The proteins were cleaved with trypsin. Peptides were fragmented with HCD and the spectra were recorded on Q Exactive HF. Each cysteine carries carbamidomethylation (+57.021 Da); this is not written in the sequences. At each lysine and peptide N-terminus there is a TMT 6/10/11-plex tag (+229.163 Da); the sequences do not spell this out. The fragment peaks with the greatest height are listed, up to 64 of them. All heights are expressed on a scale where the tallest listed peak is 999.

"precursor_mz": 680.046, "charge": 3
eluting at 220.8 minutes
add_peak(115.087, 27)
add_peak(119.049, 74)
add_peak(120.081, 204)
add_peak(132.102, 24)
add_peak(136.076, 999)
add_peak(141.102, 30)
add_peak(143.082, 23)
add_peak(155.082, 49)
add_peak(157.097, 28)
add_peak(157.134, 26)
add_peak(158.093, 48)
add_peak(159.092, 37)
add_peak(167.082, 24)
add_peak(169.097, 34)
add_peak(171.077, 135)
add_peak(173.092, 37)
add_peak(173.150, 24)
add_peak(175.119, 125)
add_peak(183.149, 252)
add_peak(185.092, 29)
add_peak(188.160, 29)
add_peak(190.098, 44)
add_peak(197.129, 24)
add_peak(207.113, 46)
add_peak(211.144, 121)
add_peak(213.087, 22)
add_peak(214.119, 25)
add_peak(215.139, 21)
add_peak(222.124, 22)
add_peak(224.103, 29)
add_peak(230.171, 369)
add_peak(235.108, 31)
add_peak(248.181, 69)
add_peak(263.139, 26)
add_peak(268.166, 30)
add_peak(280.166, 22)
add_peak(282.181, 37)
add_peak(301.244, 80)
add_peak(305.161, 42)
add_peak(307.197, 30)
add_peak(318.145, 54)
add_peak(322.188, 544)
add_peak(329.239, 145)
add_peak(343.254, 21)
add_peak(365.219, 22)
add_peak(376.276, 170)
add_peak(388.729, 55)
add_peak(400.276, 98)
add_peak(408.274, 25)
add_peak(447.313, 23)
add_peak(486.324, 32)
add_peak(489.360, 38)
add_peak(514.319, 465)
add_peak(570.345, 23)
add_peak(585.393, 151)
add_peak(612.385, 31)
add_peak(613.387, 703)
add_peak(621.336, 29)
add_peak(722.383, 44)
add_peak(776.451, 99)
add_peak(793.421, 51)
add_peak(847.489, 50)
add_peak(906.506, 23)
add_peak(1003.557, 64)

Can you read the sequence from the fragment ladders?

Precursor record: m/z 680.046 | charge 3+ | neutral mass 2037.116 Da.

y-ion series, C-terminus onward, starting at 19.018 (water plus a proton):
y1 175.119: +156.101 = R
y2 322.188: +147.069 = F
y? 621.336: +299.148 = tentatively L/I + W, order unknown
y? 722.383: +101.047 = T
y? 793.421: +71.038 = A
y? 906.506: +113.085 = L/I
y? 1003.557: +97.051 = P
Delta (MH+ - last y): 1034.57 = a gap of unknown composition

The b-ion series, read from the N-terminus, with a start of 1.007 (one proton):
b1 329.239: +328.232 = V with the terminal +229.16
b2 400.276: +71.037 = A
b3 514.319: +114.043 = N
b4 613.387: +99.068 = V
b5 776.451: +163.064 = Y
b6 847.489: +71.038 = A

Joining the ladders at b 847.489 and y 1003.557: 188.08 = tentatively S + T, order unknown

The steps fix VANVYA[gap 188.08]PLAT[gap 299.148]FR, where a mass stands for residues that they leave open. L = Leu or Ile.

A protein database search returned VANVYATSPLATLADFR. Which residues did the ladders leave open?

188.08 = TS (calculated 188.080)
299.148 = LAD (calculated 299.148)
Its calculated mass is 2037.110 Da, and the precursor gives 2037.116.

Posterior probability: 0.99
Fragment assignments: 120.081 is F immonium | 136.076 is Y immonium | 155.082 is int(AT-H2O) | 157.097 is int(SP-CO) | 158.093 is y1-NH3 | 167.082 is int(SP-H2O) | 173.092 is int(AT) | 175.119 is y1 | 183.149 is int(PL-CO) | 185.092 is int(SP) | 197.129 is int(TL-H2O) | 207.113 is int(YA-CO) | 211.144 is int(PL) | 214.119 is int(NV) | 215.139 is int(TL) | 230.171 is whole tag | 235.108 is int(YA) | 263.139 is int(VY) | 282.181 is int(PLA) | 301.244 is a1 | 305.161 is y2-NH3 | 322.188 is y2 | 329.239 is b1 | 400.276 is b2 | 486.324 is a3 | 514.319 is b3 | 585.393 is a4 | 613.387 is b4 | 621.336 is y5 | 722.383 is y6 | 776.451 is b5 | 793.421 is y7 | 847.489 is b6 | 906.506 is y8 | 1003.557 is y9